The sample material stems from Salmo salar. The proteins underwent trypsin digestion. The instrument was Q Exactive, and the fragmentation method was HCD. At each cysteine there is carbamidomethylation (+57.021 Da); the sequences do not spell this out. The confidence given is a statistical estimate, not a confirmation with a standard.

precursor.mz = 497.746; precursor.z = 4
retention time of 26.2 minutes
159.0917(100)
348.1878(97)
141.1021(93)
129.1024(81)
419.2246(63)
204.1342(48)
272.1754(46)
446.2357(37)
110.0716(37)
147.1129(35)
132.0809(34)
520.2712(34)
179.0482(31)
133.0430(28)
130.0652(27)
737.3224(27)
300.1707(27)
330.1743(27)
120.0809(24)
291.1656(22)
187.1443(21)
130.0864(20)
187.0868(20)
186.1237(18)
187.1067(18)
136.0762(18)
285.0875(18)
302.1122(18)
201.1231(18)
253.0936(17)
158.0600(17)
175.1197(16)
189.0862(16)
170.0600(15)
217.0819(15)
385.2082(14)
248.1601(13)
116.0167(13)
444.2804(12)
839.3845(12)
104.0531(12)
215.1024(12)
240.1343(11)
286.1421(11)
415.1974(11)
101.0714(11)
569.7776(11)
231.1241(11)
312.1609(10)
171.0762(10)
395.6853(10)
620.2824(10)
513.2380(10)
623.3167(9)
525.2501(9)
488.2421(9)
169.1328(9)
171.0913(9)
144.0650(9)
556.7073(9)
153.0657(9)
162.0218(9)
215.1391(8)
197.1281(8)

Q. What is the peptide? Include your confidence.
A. IWDTIEKHDIGCTAGSGK
Match probability: 99%

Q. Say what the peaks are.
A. Imm-H = 110.0716, y(1)-H2O = 129.1024, y(1)-NH3 = 130.0864, Imm-C(cam) = 133.0430, y(1) = 147.1129, Imm-W = 159.0917, y(2)-H2O = 186.1237, y(2)-NH3 = 187.1067, internal TI-CO = 187.1443, internal DT-CO = 189.0862, internal TI-H2O = 197.1281, y(2) = 204.1342, internal TI = 215.1391, internal DT = 217.0819, internal HD = 253.0936, a(2) = 272.1754, internal DIG = 286.1421, y(3) = 291.1656, b(2) = 300.1707, internal WD = 302.1122, y(4)-H2O = 330.1743, y(4) = 348.1878, b(3) = 415.1974, y(5) = 419.2246, y(6) = 520.2712, b(9)^2 = 569.7776, y(8) = 737.3224

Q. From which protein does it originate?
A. LOW QUALITY PROTEIN: complement C3 (LOC106586139, A0A1S3PMF1), residues 608 to 625.